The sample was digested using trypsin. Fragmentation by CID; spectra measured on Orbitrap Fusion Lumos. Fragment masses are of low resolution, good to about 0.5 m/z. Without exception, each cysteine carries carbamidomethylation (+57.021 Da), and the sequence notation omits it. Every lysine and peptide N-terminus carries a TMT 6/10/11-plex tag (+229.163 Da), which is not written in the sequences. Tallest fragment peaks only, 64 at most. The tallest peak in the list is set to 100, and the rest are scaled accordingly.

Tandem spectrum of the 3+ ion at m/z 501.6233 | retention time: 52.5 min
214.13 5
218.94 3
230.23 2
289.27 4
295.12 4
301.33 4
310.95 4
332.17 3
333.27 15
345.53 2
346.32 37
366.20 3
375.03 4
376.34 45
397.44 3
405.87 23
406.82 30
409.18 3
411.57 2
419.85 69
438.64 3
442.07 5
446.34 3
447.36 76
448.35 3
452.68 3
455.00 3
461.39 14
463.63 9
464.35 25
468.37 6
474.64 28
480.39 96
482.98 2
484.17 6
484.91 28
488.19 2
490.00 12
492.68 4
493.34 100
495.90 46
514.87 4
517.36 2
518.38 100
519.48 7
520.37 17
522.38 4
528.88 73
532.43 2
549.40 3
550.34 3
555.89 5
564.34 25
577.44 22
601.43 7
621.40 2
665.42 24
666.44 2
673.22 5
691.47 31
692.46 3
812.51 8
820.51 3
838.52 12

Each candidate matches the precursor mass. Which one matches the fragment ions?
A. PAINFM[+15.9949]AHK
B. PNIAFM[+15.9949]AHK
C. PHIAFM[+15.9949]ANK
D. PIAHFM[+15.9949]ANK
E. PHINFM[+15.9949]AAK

Option E, PHINFM[+15.9949]AAK.

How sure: 99%
Peak labels:
- y3, 518.38
- b6++, 493.34
- y2, 447.36
- b7++, 528.88
- b5++, 419.85
- prec-H2O+++, 495.90
- y1, 376.34
- b4++, 346.32
- b4, 691.47
- y5++, 406.82
- b2, 464.35
- b8++, 564.34
- y4, 665.42
- b3, 577.44
- y4++, 333.27
- b5, 838.52
- y6++, 463.63
- y5, 812.51
- y3 iso1, 519.48
- y2 iso1, 448.35
- b5-H2O, 820.51
- b4 iso1, 692.46
- b2-H2O, 446.34
- a3, 549.40
- y4 iso1, 666.44